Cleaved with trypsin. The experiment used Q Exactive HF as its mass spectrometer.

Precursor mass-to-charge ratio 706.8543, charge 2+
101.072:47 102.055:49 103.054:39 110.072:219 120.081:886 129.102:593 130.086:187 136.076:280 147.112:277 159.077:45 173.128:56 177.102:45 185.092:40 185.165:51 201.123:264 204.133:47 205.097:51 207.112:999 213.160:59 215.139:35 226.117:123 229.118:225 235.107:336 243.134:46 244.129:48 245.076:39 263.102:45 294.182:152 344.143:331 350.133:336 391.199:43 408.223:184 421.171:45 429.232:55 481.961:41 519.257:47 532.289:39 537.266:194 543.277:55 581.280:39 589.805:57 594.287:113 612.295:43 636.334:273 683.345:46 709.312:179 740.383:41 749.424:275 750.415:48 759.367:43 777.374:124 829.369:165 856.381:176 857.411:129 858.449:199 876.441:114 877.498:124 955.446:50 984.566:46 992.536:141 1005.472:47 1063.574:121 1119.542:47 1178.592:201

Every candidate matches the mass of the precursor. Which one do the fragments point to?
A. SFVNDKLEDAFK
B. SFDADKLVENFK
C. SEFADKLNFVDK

B = SFDADKLVENFK. Matches among the b and y ions: 6 for A, 18 for B and 1 for C.

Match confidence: 99%
Peak assignments:
  102.055 imm. E
  120.081 imm. F
  129.102 y1-H2O
  130.086 y1-NH3
  147.112 y1
  185.165 int LV-CO
  201.123 int VE-CO
  207.112 a2
  213.160 int LV
  229.118 int VE
  235.107 b2
  244.129 int DK
  263.102 int FD
  294.182 y2
  350.133 b3
  391.199 y3-NH3
  408.223 y3
  421.171 b4
  519.257 y4-H2O
  532.289 y9(2+)
  537.266 y4
  589.805 y10(2+)
  636.334 y5
  749.424 y6
  759.367 b7-H2O
  777.374 b7
  876.441 b8
  992.536 y8
  1005.472 b9
  1063.574 y9
  1119.542 b10
  1178.592 y10